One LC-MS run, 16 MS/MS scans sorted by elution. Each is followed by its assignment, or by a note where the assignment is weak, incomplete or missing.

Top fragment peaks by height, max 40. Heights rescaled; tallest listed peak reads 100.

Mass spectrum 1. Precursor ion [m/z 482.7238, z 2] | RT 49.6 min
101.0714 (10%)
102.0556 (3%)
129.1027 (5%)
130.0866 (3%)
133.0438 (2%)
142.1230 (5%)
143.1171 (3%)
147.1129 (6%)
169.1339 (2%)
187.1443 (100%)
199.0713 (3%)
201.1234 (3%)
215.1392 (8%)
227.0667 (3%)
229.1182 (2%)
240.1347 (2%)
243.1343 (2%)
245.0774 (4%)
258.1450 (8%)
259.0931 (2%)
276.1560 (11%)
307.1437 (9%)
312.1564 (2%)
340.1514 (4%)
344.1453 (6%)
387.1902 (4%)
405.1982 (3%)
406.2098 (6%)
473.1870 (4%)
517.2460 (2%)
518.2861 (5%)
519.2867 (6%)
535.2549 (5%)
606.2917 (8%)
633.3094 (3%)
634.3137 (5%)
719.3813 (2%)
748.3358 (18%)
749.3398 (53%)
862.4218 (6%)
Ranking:
1. EDLAEVC(+57.02)K at M+1 | 90%
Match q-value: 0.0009; Observed mass: 963.433 Da (M+1 peak)
Assigned peaks: 147.1129 = y1 | 307.1437 = y2 | 406.2098 = y3 | 535.2549 = y4 | 606.2917 = y5 | 719.3813 = y6 | 245.0774 = b2 | 129.1027 = y1-H2O | 130.0866 = y1-NH3 | 517.2460 = y4-H2O | 227.0667 = b2-H2O | 340.1514 = b3-H2O | 102.0556 = a1 | 133.0438 = C(cam) immonium

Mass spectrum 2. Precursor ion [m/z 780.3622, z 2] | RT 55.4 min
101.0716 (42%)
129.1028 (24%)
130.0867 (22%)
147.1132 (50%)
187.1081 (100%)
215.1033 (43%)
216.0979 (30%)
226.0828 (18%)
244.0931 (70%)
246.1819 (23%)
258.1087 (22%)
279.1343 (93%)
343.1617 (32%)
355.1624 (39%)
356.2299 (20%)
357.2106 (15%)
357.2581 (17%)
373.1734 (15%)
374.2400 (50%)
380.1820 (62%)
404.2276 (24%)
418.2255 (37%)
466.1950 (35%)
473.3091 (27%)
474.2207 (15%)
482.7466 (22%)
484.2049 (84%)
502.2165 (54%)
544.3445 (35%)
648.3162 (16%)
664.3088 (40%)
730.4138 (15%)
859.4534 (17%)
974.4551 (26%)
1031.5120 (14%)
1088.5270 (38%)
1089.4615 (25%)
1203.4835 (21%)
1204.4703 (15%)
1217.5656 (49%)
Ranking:
1. DVQENDEE(+57.02)AVQVK | 70%
Observed mass: 1558.710 Da
Assigned peaks: 147.1132 = y1 | 246.1819 = y2 | 374.2400 = y3 | 473.3091 = y4 | 544.3445 = y5 | 730.4138 = y6 | 859.4534 = y7 | 1088.5270 = y9 | 1217.5656 = y10 | 215.1033 = b2 | 343.1617 = b3 | 129.1028 = y1-H2O | 130.0867 = y1-NH3 | 356.2299 = y3-H2O | 357.2106 = y3-NH3 | 664.3088 = y11-H2O²⁺ | 187.1081 = a2 | 101.0716 = Q immonium

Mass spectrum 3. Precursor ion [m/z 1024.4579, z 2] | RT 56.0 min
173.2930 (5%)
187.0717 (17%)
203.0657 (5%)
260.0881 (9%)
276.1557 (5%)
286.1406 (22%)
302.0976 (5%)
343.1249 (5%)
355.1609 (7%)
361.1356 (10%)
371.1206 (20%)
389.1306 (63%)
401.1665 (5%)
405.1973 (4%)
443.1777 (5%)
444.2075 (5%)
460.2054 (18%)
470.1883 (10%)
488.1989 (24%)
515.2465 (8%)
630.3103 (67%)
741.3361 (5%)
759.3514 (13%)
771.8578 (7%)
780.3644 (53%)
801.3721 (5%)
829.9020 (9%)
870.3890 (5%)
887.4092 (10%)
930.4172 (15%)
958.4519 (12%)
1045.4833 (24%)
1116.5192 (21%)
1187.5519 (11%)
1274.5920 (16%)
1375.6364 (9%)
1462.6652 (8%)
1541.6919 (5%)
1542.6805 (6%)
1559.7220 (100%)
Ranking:
1. SDGEVPSTSAASAQEPGAEEK at M+1 | 99%
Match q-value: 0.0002; Observed mass: 2046.901 Da (M+1 peak)
Assigned peaks: 276.1557 = y2 | 405.1973 = y3 | 630.3103 = y6 | 759.3514 = y7 | 887.4092 = y8 | 958.4519 = y9 | 1045.4833 = y10 | 1116.5192 = y11 | 1187.5519 = y12 | 1274.5920 = y13 | 1375.6364 = y14 | 1462.6652 = y15 | 1559.7220 = y16 | 780.3644 = y16²⁺ | 829.9020 = y17²⁺ | 203.0657 = b2 | 260.0881 = b3 | 389.1306 = b4 | 488.1989 = b5 | 515.2465 = y5-H2O | 741.3361 = y7-H2O | 870.3890 = y8-NH3 | 1542.6805 = y16-NH3 | 771.8578 = y16-NH3²⁺ | 371.1206 = b4-H2O | 470.1883 = b5-H2O | 361.1356 = a4 | 460.2054 = a5 | 187.0717 = int(GE) | 286.1406 = int(GEV) | 302.0976 = int(DGE) | 355.1609 = int(QEP) | 401.1665 = int(DGEV) | 444.2075 = int(PSTSA)

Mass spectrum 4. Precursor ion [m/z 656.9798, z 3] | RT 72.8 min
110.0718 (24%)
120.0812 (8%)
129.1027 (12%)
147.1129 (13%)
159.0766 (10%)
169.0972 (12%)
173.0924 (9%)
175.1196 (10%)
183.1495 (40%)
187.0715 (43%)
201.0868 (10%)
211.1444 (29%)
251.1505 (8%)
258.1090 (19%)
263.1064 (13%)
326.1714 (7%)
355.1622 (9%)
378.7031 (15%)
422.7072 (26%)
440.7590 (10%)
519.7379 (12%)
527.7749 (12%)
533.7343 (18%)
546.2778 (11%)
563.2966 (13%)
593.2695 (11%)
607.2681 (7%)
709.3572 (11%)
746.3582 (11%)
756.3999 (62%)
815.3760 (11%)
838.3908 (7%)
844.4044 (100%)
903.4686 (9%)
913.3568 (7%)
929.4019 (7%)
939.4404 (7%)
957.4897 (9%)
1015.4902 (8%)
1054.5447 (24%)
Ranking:
1. NGPAHWHEHFPIANGER | 90%
Precursor error: +1.8 ppm; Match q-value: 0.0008; Observed mass: 1967.918 Da
Assigned peaks: 175.1196 = y1 | 756.3999 = y7 | 378.7031 = y7²⁺ | 903.4686 = y8 | 929.4019 = b8 | 533.7343 = b9²⁺ | 607.2681 = b10²⁺ | 110.0718 = H immonium | 120.0812 = F immonium

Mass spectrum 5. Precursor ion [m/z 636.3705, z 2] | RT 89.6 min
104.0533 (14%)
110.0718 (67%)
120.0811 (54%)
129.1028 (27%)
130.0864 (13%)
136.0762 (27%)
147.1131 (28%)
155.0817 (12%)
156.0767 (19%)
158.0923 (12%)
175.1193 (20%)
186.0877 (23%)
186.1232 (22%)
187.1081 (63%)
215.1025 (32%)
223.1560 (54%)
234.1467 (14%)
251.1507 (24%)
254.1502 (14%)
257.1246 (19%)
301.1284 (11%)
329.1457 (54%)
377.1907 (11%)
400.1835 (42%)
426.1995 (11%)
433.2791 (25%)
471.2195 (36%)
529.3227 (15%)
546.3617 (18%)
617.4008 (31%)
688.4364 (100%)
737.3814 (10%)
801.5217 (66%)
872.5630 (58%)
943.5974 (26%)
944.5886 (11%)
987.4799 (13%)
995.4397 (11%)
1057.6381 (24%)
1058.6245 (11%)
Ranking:
1. DVNAAIAAIK(+57.02)TK | 75%
Observed mass: 1270.726 Da
Assigned peaks: 147.1131 = y1 | 433.2791 = y3 | 546.3617 = y4 | 617.4008 = y5 | 688.4364 = y6 | 801.5217 = y7 | 872.5630 = y8 | 943.5974 = y9 | 1057.6381 = y10 | 529.3227 = y10²⁺ | 215.1025 = b2 | 329.1457 = b3 | 400.1835 = b4 | 471.2195 = b5 | 129.1028 = y1-H2O | 130.0864 = y1-NH3 | 187.1081 = a2 | 158.0923 = int(NA-CO) | 186.0877 = int(NA) | 257.1246 = int(NAA)

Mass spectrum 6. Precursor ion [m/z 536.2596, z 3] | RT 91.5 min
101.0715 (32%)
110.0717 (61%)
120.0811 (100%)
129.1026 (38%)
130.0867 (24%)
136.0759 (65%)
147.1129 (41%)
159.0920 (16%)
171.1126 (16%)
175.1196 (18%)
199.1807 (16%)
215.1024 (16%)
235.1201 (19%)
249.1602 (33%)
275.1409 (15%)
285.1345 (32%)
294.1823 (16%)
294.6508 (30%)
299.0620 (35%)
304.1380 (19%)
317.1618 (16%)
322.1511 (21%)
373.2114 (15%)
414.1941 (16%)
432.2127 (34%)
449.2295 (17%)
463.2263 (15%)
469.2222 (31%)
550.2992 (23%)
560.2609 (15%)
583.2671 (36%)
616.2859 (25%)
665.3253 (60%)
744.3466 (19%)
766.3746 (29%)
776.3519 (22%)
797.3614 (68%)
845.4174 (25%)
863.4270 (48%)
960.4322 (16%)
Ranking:
1. SPHFFQPTN(+0.98)QQFK | 95%
Precursor error: -0.4 ppm; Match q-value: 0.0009; Observed mass: 1605.757 Da
Assigned peaks: 147.1129 = y1 | 294.1823 = y2 | 550.2992 = y4 | 665.3253 = y5 | 766.3746 = y6 | 863.4270 = y7 | 432.2127 = y7²⁺ | 322.1511 = b3 | 469.2222 = b4 | 616.2859 = b5 | 744.3466 = b6 | 129.1026 = y1-H2O | 130.0867 = y1-NH3 | 845.4174 = y7-H2O | 304.1380 = b3-H2O | 235.1201 = int(PH) | 285.1345 = int(HF) | 560.2609 = int(HFFQ) | 101.0715 = Q immonium | 110.0717 = H immonium | 120.0811 = F immonium

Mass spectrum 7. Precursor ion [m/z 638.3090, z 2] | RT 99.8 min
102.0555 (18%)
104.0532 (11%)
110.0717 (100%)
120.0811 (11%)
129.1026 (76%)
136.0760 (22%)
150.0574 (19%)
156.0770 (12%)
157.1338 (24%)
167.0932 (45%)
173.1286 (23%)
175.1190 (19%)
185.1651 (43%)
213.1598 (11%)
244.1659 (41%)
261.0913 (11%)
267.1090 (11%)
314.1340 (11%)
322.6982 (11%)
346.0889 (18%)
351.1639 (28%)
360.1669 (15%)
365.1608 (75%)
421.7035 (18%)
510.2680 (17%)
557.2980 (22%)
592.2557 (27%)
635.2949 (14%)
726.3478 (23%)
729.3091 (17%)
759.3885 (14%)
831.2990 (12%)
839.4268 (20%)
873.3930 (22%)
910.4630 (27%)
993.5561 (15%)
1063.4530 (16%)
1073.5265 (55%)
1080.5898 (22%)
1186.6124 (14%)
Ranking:
1. LVDNAQFQFGH | 55%
Observed mass: 1274.603 Da
Assigned peaks: 156.0770 = y1 | 360.1669 = y3 | 635.2949 = y5 | 1063.4530 = y9 | 213.1598 = b2 | 185.1651 = a2 | 110.0717 = H immonium | 120.0811 = F immonium

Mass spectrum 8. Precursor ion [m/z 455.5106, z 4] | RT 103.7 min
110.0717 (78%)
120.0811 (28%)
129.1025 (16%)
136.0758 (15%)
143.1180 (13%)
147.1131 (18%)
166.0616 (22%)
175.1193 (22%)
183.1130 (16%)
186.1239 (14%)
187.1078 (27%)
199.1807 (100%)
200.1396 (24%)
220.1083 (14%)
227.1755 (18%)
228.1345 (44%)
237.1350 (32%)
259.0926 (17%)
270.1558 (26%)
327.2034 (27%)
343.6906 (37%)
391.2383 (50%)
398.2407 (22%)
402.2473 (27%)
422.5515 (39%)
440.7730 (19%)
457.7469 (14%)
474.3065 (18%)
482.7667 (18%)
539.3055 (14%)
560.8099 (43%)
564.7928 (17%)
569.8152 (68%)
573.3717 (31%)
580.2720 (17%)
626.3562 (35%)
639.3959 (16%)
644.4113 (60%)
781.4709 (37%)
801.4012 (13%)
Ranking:
1. LNVAVNLNQDVGHLK(+57.02)K | 25%
2. LNVAVNLNQDVGH(+57.02)LKK | 10%
These differ only in where the modification sits.
Observed mass: 1818.013 Da
Assigned peaks (top candidate): 147.1131 = y1 | 639.3959 = y5 | 228.1345 = b2 | 327.2034 = b3 | 398.2407 = b4 | 129.1025 = y1-H2O | 482.7667 = y8-NH3²⁺ | 200.1396 = a2 | 110.0717 = H immonium

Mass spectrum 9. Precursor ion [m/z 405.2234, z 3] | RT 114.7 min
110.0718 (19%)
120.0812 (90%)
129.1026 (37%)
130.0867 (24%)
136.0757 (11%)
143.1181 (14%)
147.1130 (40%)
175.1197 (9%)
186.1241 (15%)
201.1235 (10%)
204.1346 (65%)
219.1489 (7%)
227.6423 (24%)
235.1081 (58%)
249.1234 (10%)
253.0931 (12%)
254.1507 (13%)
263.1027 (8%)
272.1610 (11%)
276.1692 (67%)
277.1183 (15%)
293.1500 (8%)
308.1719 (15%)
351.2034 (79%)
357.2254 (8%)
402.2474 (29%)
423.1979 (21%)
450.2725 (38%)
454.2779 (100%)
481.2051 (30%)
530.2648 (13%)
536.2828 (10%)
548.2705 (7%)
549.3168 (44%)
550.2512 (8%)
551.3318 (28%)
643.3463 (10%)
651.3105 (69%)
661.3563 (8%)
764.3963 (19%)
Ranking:
1. AVHDLDIVFGK | 99%
Precursor error: -1.6 ppm; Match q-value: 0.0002; Observed mass: 1212.648 Da
Assigned peaks: 147.1130 = y1 | 204.1346 = y2 | 351.2034 = y3 | 450.2725 = y4 | 308.1719 = b3 | 423.1979 = b4 | 536.2828 = b5 | 651.3105 = b6 | 764.3963 = b7 | 129.1026 = y1-H2O | 130.0867 = y1-NH3 | 186.1241 = y2-H2O | 661.3563 = y6-NH3 | 143.1181 = a2 | 253.0931 = int(HD) | 481.2051 = int(HDLD) | 110.0718 = H immonium | 120.0812 = F immonium

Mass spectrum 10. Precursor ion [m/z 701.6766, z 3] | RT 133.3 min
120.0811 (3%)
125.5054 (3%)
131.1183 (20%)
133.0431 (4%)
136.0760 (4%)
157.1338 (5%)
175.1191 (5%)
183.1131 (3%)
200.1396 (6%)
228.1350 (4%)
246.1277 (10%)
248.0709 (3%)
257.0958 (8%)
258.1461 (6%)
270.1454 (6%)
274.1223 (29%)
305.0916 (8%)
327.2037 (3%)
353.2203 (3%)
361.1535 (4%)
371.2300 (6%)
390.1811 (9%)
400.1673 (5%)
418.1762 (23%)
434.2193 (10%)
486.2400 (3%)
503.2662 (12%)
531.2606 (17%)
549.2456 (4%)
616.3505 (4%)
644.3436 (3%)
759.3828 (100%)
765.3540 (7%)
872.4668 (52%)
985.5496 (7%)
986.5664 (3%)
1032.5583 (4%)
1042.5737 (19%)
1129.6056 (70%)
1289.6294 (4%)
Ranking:
1. NIVVFYGSQTGTAEEFANR | 45%
Observed mass: 2102.008 Da
Assigned peaks: 175.1191 = y1 | 765.3540 = y6 | 228.1350 = b2 | 327.2037 = b3 | 200.1396 = a2 | 120.0811 = F immonium | 136.0760 = Y immonium

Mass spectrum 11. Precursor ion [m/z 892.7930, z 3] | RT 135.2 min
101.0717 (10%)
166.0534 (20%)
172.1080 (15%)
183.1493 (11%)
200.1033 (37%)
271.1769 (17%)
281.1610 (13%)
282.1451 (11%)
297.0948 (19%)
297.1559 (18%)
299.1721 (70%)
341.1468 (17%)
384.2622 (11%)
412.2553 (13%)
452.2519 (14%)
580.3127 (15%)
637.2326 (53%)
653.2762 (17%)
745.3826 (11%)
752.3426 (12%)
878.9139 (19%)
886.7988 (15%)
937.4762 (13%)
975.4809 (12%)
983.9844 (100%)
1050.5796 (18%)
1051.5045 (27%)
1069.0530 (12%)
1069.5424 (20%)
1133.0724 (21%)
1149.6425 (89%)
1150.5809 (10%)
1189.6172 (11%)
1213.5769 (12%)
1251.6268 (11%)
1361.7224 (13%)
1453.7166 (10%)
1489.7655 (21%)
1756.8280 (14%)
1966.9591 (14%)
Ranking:
1. QAVLGAGLPISTDTTTVNK(+57.02)VC(+57.02)ASGMK | 75%
Observed mass: 2675.357 Da
Assigned peaks: 653.2762 = y6 | 752.3426 = y7 | 1051.5045 = y9 | 1150.5809 = y10 | 1251.6268 = y11 | 1453.7166 = y13 | 1756.8280 = y16 | 878.9139 = y16²⁺ | 1966.9591 = y18 | 983.9844 = y18²⁺ | 1069.0530 = y20²⁺ | 1133.0724 = y22²⁺ | 1189.6172 = y23²⁺ | 200.1033 = b2 | 299.1721 = b3 | 412.2553 = b4 | 975.4809 = y18-NH3²⁺ | 281.1610 = b3-H2O | 282.1451 = b3-NH3 | 452.2519 = b5-NH3 | 580.3127 = b7-NH3 | 101.0717 = a1 | 172.1080 = a2 | 271.1769 = a3 | 384.2622 = a4 | 886.7988 = parent-H2O³⁺

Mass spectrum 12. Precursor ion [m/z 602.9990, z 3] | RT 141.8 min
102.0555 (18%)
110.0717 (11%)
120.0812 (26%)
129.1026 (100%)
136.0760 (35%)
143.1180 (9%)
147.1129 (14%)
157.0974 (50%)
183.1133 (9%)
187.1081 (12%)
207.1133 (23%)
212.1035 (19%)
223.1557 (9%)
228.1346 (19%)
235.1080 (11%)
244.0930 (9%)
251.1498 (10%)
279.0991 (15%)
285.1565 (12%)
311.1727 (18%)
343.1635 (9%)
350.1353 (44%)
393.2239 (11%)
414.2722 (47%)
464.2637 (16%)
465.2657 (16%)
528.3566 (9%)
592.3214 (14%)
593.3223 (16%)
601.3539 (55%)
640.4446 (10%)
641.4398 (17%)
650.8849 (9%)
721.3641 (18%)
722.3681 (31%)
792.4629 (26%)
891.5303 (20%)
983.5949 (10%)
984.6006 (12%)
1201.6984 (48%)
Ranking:
1. GVAYDVPNVVFLEQKK at M+1 | 90%
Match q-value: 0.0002; Observed mass: 1805.975 Da (M+1 peak)
Assigned peaks: 147.1129 = y1 | 792.4629 = y6 | 891.5303 = y7 | 1201.6984 = y10 | 601.3539 = y10²⁺ | 650.8849 = y11²⁺ | 157.0974 = b2 | 228.1346 = b3 | 129.1026 = a2 | 207.1133 = int(AY-CO) | 212.1035 = int(PN) | 235.1080 = int(AY) | 279.0991 = int(YD) | 311.1727 = int(VPN) | 350.1353 = int(AYD) | 102.0555 = E immonium | 120.0812 = F immonium | 136.0760 = Y immonium

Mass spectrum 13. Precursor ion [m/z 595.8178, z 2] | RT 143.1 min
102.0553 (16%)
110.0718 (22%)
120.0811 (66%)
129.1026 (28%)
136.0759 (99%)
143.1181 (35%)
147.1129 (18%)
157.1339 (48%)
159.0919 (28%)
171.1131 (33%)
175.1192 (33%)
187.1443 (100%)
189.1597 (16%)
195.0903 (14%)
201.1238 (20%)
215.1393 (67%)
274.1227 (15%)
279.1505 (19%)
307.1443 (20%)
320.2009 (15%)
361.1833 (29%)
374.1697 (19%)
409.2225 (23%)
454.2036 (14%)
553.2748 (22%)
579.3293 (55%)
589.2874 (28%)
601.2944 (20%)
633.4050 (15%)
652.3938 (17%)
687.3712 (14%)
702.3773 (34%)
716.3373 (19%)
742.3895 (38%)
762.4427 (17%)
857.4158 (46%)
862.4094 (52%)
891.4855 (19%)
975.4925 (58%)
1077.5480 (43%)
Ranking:
1. TLLC(+57.02)LLDGER at M+1 | 99%
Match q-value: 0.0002; Observed mass: 1189.621 Da (M+1 peak)
Assigned peaks: 175.1192 = y1 | 361.1833 = y3 | 702.3773 = y6 | 862.4094 = y7 | 975.4925 = y8 | 215.1393 = b2 | 187.1443 = a2 | 102.0553 = E immonium

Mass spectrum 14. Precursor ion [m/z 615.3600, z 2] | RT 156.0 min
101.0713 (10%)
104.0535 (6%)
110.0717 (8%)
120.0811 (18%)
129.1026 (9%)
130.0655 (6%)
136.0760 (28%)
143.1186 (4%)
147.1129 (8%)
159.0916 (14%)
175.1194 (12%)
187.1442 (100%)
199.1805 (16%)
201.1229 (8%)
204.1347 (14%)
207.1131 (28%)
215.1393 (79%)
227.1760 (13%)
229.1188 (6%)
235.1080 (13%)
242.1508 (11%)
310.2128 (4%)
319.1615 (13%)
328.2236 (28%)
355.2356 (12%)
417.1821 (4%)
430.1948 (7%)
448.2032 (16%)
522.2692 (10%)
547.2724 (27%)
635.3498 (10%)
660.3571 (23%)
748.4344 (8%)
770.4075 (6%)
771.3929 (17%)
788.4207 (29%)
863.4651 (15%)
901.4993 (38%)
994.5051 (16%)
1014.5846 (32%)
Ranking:
1. TLLLQIVEDGK at M+1 | 99%
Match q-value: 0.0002; Observed mass: 1228.705 Da (M+1 peak)
Assigned peaks: 147.1129 = y1 | 204.1347 = y2 | 319.1615 = y3 | 448.2032 = y4 | 547.2724 = y5 | 660.3571 = y6 | 788.4207 = y7 | 901.4993 = y8 | 1014.5846 = y9 | 215.1393 = b2 | 328.2236 = b3 | 129.1026 = y1-H2O | 430.1948 = y4-H2O | 770.4075 = y7-H2O | 771.3929 = y7-NH3 | 310.2128 = b3-H2O | 187.1442 = a2 | 199.1805 = int(LL-CO) | 201.1229 = int(VE-CO) | 227.1760 = int(LL) | 229.1188 = int(VE) | 242.1508 = int(LQ) | 355.2356 = int(LLQ) | 101.0713 = Q immonium

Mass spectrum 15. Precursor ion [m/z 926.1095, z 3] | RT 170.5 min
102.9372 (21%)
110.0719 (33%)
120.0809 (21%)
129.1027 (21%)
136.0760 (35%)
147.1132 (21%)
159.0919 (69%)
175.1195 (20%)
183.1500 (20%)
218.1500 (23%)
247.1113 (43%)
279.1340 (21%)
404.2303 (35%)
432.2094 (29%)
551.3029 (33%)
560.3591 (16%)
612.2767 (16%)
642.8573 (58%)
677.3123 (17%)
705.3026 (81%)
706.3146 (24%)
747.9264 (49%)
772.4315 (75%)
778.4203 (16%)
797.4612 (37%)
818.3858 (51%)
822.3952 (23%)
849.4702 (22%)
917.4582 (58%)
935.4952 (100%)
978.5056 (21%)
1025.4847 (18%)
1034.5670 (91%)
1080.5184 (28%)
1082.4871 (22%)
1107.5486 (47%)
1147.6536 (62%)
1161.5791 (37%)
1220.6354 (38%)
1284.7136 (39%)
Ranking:
1. QHNPTQYGVSEWQLEEAQVFWAK at M+1 | 95%
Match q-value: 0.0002; Observed mass: 2775.307 Da (M+1 peak)
Assigned peaks: 147.1132 = y1 | 218.1500 = y2 | 404.2303 = y3 | 551.3029 = y4 | 778.4203 = y6 | 849.4702 = y7 | 978.5056 = y8 | 1107.5486 = y9 | 1220.6354 = y10 | 1025.4847 = b9 | 129.1027 = y1-H2O | 612.2767 = b11-H2O²⁺ | 110.0719 = H immonium | 120.0809 = F immonium | 136.0760 = Y immonium | 159.0919 = W immonium

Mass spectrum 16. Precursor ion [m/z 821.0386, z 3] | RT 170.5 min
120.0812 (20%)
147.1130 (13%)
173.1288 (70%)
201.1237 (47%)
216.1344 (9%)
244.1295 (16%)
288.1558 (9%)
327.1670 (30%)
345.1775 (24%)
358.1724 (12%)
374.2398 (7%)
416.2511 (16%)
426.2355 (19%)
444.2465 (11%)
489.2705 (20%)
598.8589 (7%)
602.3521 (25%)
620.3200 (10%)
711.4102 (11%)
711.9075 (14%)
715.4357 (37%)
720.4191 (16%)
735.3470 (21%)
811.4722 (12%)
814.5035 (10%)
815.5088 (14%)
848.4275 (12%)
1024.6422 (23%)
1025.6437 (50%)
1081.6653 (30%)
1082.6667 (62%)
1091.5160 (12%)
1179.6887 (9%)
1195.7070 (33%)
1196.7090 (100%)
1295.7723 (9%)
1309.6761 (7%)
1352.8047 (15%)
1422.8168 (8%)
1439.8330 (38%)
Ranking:
1. EAQNTC(+57.02)AMLTTFNEIDMSNIR at M+2 | 85%
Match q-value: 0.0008; Observed mass: 2460.094 Da (M+2 peak)
Assigned peaks: 620.3200 = y5 | 735.3470 = y6 | 848.4275 = y7 | 1091.5160 = y9 | 120.0812 = F immonium

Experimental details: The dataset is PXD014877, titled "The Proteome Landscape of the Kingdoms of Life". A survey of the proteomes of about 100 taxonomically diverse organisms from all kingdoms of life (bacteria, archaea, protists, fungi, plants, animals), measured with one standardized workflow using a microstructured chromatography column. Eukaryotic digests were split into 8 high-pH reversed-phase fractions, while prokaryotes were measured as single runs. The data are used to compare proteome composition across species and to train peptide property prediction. Conditions of this sample: organism: Gallus gallus; fraction: high-pH fraction 7. Digestion enzyme: trypsin. Mass spectrometer Q Exactive, fragmentation HCD.